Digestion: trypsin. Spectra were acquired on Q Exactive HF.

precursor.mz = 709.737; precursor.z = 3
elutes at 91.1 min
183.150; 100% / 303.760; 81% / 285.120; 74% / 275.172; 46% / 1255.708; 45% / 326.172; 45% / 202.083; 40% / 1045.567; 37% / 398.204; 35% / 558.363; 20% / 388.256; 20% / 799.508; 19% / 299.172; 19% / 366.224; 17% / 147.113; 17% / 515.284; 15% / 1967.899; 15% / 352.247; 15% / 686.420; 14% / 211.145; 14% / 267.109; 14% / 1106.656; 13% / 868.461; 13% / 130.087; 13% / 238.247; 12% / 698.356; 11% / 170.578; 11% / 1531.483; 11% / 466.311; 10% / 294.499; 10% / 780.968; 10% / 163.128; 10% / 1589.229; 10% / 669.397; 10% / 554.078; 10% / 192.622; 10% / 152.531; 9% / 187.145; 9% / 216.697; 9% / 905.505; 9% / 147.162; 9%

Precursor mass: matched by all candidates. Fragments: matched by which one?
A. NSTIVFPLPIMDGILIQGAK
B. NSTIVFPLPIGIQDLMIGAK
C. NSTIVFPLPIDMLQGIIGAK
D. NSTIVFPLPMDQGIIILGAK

C.

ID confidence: 99%
Peak labels: internal PL-CO 183.150, b3-H2O 285.120, y3 275.172, y12 1255.708, internal PID 326.172, b2 202.083, y10 1045.567, b4-H2O 398.204, y6 558.363, y4 388.256, y8 799.508, internal LQG 299.172, y1 147.113, b5 515.284, y7 686.420, internal PL 211.145, y1-NH3 130.087, internal PIDMLQ 698.356, y7-NH3 669.397